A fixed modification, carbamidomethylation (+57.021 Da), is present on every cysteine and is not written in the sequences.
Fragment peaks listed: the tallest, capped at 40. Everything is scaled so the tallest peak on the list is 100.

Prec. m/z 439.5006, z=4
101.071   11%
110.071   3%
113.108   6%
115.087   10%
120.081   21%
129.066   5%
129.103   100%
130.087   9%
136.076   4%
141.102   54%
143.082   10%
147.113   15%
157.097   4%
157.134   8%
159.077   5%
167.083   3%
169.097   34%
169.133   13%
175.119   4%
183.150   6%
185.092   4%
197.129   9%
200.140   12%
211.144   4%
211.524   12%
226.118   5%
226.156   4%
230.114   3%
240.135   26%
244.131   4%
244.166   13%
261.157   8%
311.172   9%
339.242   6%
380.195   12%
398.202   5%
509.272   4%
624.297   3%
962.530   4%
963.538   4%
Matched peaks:
| m/z | ion |
|---|---|
| 115.09 | internal AA-CO |
| 120.08 | F immonium |
| 129.10 | y1-H2O |
| 130.09 | y1-NH3 |
| 141.10 | a2 |
| 143.08 | internal AA |
| 147.11 | y1 |
| 157.10 | internal SP-CO |
| 159.08 | internal AS |
| 167.08 | internal SP-H2O |
| 169.10 | b2 |
| 169.13 | internal PV-CO |
| 183.15 | internal PL-CO |
| 185.09 | internal SP |
| 197.13 | internal PV |
| 200.14 | internal AK |
| 211.14 | internal PL |
| 226.16 | internal KP |
| 230.11 | internal AAS |
| 240.14 | b3 |
| 244.13 | y2-NH3 |
| 261.16 | y2 |
| 311.17 | b4 |
| 339.24 | internal KPL |
| 380.20 | b5-H2O |
| 398.20 | b5 |
| 509.27 | y4 |
| 624.30 | y5 |
| 962.53 | y8 |
| 963.54 | y8 13C |
Proposed peptide: [+26.0157]-AAAASPVAKPLKDTFNK (0.90)
Modified residues: an acetaldehyde adduct on the N-terminus
Explained intensity: 85%
Cleavages seen: 9 of 16
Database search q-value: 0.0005

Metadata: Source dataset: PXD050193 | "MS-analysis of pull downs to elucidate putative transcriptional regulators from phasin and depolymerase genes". Origin (species): Cupriavidus necator H16. Biotinylated promoter DNA on streptavidin magnetic beads pulled down proteins from French-press lysates. Eluates were separated by SDS-PAGE, then in-gel reduced, alkylated and trypsin-digested, and desalted on C18 StageTips. Analysis used a 50 cm C18 nanoLC column on a Q Exactive HF, DDA top10 HCD. Recorded for this sample: strain: Re2058/pCB113 (derived from H16); material: promoter pull-down eluate from crude protein extract; medium: mineral salts medium with canola oil and urea; treatment: promoter DNA pull-down. Proteolysis: trypsin. Instrument used: Q Exactive HF. The peak lists were processed by MaxQuant, which moves fragments of known charge to their 1+ m/z.